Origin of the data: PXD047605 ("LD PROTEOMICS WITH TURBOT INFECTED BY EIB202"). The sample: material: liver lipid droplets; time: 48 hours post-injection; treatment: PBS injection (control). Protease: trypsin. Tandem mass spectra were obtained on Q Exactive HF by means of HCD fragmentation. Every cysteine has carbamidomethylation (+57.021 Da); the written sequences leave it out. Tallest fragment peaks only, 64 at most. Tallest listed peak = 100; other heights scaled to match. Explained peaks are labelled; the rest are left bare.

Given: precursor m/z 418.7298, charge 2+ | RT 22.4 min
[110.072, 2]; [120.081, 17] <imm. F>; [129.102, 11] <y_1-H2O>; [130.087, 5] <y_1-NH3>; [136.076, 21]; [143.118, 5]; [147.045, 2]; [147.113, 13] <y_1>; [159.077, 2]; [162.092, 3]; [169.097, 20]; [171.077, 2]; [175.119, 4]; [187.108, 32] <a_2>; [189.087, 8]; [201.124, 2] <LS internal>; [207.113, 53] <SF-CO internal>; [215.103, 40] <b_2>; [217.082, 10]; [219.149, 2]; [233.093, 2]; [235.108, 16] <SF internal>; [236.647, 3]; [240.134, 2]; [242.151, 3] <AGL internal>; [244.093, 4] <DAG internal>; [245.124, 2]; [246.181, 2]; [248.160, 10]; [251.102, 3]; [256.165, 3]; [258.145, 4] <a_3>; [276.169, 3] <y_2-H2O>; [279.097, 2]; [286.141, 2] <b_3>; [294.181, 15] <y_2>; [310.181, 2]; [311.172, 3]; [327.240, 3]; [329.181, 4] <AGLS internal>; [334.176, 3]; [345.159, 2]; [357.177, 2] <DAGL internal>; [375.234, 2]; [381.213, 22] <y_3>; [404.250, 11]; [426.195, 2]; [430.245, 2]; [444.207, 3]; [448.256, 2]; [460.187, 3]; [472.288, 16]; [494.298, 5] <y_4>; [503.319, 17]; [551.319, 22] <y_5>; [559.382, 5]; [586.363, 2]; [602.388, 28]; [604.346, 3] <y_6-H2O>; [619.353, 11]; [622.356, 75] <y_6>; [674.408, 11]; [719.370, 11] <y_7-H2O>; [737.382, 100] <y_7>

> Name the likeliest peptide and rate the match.
* VDAGLSFK 0.99

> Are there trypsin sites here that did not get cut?
No site was missed.

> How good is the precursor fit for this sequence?
Theoretical m/z 418.7293; mass error +1.3 ppm.

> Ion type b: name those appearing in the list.
b2 and b3.

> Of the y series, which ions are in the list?
y1, y2, y3, y4, y5, y6 and y7.